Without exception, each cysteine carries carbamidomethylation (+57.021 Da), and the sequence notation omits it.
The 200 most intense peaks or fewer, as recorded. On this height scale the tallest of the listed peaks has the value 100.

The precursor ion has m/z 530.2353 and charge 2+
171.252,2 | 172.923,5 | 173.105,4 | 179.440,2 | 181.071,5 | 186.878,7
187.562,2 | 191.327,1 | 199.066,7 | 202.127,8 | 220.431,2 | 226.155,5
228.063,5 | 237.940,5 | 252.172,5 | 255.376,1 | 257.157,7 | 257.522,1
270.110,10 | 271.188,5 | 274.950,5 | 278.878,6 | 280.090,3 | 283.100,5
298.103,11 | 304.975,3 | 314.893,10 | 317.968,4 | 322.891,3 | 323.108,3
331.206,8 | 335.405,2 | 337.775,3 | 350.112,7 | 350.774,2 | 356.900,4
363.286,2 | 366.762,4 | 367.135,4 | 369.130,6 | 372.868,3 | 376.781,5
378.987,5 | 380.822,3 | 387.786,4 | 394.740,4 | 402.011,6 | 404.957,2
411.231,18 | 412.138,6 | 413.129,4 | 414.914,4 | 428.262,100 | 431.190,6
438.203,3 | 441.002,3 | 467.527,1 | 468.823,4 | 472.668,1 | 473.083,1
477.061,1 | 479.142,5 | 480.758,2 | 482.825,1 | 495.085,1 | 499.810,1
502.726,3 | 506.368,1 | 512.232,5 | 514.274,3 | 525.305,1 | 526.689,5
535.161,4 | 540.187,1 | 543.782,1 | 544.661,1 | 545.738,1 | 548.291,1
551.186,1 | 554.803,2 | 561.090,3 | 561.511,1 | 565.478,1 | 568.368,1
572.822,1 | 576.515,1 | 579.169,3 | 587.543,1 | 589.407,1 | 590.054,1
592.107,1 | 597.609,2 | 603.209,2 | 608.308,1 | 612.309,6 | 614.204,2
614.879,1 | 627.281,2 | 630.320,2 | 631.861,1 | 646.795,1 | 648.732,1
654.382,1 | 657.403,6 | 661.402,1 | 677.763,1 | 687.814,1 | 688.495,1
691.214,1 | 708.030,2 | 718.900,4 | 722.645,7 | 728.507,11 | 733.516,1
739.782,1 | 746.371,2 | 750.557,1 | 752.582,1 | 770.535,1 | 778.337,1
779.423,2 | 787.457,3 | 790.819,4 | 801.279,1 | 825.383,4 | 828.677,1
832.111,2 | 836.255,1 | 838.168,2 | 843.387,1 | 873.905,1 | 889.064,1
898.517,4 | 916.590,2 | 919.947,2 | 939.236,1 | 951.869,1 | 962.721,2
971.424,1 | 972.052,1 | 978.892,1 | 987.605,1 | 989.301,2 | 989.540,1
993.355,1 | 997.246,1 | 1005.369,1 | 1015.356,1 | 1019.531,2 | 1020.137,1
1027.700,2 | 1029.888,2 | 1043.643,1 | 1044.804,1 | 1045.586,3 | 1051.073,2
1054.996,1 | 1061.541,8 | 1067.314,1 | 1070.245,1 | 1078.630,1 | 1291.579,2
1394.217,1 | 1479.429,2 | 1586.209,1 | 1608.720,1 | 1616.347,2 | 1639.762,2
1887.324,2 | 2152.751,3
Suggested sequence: EDANSDPGVR (strong)
Modified residues: none
Error: -6.4 ppm
Intensity explained: 28%
Cleavages seen: 3 of 9
Observed mass: 1058.456 Da
Stretches of unproven order: E1-N4, S5-D6, G8-R10
Fragment assignments:
257.157 y2-NH3
270.110 internal DPG
298.103 b3-H2O
331.206 y3
411.231 y4-NH3
413.129 b4-NH3
428.262 y4
612.309 y6-H2O
614.204 b6-H2O
630.320 y6

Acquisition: The sample analysed here came from Halobacterium salinarum NRC-1. Recorded for this sample: strain: NRC-1; material: cell envelope extract; extract: cell envelope proteins, tryptic digest. Proteolysis was carried out with trypsin. Instrument: maXis.